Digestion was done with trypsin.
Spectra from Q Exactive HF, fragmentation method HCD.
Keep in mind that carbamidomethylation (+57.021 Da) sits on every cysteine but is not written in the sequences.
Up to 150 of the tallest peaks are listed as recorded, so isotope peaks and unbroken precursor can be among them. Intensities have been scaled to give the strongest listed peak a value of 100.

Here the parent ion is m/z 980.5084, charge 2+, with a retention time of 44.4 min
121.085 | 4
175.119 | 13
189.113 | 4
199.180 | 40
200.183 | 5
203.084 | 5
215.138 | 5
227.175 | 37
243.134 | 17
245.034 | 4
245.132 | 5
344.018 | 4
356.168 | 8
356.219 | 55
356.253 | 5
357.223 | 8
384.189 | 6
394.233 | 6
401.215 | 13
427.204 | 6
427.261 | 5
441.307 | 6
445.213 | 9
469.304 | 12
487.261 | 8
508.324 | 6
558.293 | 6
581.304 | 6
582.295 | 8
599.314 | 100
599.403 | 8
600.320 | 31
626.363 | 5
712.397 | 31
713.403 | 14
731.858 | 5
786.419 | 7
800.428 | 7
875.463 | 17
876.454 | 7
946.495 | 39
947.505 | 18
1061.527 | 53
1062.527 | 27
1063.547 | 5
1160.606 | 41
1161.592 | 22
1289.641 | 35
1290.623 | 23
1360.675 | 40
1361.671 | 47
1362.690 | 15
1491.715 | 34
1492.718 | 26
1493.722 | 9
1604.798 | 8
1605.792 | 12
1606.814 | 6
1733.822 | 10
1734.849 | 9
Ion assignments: 175.119 y1+, 199.180 a2+, 200.183 a2+ M+1, 203.084 int(MA), 215.138 int(IE-CO), 227.175 b2+, 243.134 int(IE), 245.132 int(LM), 356.219 b3+, 357.223 b3+ M+1, 384.189 y3-NH3+, 401.215 y3+, 441.307 a4+, 445.213 int(ELMA), 469.304 b4+, 487.261 int(IELM), 581.304 y5-H2O+, 582.295 y5-NH3+, 599.314 y5+, 600.320 y5+ M+1, 712.397 y6+, 713.403 y6+ M+1, 800.428 b7+, 875.463 y7+, 946.495 y8+, 947.505 y8+ M+1, 1061.527 y9+, 1062.527 y9+ M+1, 1160.606 y10+, 1289.641 y11+, 1360.675 y12+, 1361.671 y12+ M+1, 1491.715 y13+, 1492.718 y13+ M+1, 1493.722 y13+ M+2, 1604.798 y14+, 1605.792 y14+ M+1, 1733.822 y15+
Hits:
* IIELMAEVDAYIPTPER: high, 99%
Theoretical neutral mass: 1959.0023 Da | Mass error: -0.0 ppm | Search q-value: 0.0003 | Observed mass: 1959.002 Da